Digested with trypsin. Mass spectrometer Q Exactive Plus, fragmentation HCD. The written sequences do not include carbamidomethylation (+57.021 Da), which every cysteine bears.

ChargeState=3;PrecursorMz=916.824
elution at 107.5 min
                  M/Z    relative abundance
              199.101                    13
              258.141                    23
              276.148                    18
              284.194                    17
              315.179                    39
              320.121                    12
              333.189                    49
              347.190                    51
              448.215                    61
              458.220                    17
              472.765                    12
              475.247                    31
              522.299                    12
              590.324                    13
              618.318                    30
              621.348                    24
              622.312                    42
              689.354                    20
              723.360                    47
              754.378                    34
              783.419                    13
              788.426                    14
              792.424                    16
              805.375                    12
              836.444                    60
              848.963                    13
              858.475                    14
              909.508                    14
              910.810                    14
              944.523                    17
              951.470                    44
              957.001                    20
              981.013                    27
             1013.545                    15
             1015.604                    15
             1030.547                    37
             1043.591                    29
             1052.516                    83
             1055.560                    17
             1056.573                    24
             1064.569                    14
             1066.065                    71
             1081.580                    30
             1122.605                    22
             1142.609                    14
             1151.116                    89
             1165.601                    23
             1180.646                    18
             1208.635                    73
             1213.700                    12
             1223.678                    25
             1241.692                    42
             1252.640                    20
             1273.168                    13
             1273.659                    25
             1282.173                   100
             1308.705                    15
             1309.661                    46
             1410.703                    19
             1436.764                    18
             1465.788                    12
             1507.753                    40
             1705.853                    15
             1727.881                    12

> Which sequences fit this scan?
GKFDGLAVRVPTPTGSLTDLTFQAEK
Confidence: near certain, 99%
Not ruled out: none close

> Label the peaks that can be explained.
- 258.141: y2-H2O
- 284.194: internal-LAV
- 315.179: b3-H2O
- 320.121: internal-FDG
- 333.189: b3
- 347.190: y3
- 448.215: b4
- 458.220: y4-NH3
- 472.765: b9^2
- 475.247: y4
- 522.299: b10^2
- 590.324: a6
- 618.318: b6
- 621.348: b12^2
- 622.312: y5
- 689.354: b7
- 723.360: y6
- 754.378: y14^2
- 783.419: b16-H2O^2
- 788.426: b8
- 792.424: b16^2
- 836.444: y7
- 848.963: b17^2
- 910.810: precursor-H2O^3
- 944.523: b9
- 951.470: y8
- 957.001: b19^2
- 981.013: y18^2
- 1013.545: b20^2
- 1030.547: y19^2
- 1043.591: b10
- 1052.516: y9
- 1055.560: b21-NH3^2
- 1066.065: y20^2
- 1122.605: y21^2
- 1142.609: y22-NH3^2
- 1151.116: y22^2
- 1165.601: y10
- 1208.635: y23^2
- 1213.700: a12
- 1223.678: b12-H2O
- 1241.692: b12
- 1252.640: y11
- 1273.168: y24-H2O^2
- 1273.659: y24-NH3^2
- 1282.173: y24^2
- 1309.661: y12
- 1410.703: y13
- 1507.753: y14
- 1705.853: y16